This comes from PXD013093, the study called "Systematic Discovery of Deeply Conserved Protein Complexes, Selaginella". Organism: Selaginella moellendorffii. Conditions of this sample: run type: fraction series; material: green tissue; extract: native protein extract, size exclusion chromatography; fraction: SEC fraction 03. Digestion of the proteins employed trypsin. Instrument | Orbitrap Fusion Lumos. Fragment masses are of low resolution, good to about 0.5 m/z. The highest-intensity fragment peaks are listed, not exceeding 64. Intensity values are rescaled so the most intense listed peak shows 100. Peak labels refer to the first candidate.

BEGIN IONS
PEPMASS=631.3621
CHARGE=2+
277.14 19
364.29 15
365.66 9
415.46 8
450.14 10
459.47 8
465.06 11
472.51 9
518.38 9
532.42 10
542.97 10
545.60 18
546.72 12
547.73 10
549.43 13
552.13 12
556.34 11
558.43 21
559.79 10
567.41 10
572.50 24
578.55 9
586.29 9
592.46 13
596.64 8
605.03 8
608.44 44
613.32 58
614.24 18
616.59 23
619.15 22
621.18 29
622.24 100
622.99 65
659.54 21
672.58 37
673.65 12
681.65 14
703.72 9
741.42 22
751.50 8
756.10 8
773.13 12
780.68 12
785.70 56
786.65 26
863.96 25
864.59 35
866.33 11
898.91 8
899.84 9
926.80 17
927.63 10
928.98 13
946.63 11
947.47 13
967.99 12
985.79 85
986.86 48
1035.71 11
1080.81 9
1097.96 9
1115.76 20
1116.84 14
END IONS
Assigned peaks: y_5+ = 558.43 | y_6+ +N = 672.58 | y_7+ +L = 785.70 | y_8++ +I = 450.14 | y_9+ +S = 985.79 | b_2+ +FE = 277.14 | b_3+ +S = 364.29 | b_10+ = 1115.76 | b_4-H2O+ = 459.47 | b_5-H2O+ = 572.50 | p-H2O++ = 622.24 | y_6+ iso1 = 673.65 | y_7+ iso1 = 786.65 | y_9+ iso1 = 986.86 | b_10+ iso1 = 1116.84
Interpretation: FESILNQLGIK [99%]
Modifications: none; Share of listed intensity explained: 39%; Cleavages seen: 6 of 10; Residues whose order the peaks leave open: F1-E2, Q7-I10